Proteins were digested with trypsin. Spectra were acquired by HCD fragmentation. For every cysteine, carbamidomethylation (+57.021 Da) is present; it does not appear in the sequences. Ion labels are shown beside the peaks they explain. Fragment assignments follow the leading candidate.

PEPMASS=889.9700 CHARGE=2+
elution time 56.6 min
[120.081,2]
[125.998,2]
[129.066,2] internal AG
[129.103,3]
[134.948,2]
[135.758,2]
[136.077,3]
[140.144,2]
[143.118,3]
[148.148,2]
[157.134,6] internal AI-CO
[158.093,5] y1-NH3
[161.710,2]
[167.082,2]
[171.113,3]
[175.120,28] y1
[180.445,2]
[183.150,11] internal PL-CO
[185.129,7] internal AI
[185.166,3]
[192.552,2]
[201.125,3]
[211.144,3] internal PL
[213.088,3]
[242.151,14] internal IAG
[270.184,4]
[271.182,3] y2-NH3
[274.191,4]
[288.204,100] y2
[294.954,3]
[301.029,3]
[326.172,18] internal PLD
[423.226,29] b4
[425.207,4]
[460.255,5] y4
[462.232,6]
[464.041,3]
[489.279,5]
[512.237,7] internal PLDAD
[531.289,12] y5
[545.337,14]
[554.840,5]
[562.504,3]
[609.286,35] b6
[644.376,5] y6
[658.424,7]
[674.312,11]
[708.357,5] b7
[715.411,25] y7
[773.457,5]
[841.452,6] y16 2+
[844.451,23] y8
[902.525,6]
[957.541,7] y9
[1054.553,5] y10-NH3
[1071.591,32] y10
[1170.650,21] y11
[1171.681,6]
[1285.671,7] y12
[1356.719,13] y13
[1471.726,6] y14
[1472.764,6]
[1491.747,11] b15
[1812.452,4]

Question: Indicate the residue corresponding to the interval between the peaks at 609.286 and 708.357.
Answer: Peak-to-peak difference 99.071; matches valine (V), residue mass 99.068.

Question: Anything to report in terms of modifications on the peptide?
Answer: No reportable modification.

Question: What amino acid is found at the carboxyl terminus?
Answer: The residue is arginine (R).

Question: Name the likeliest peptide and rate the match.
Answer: PPLDADVNLEAIAGDLR (almost certain, 99%)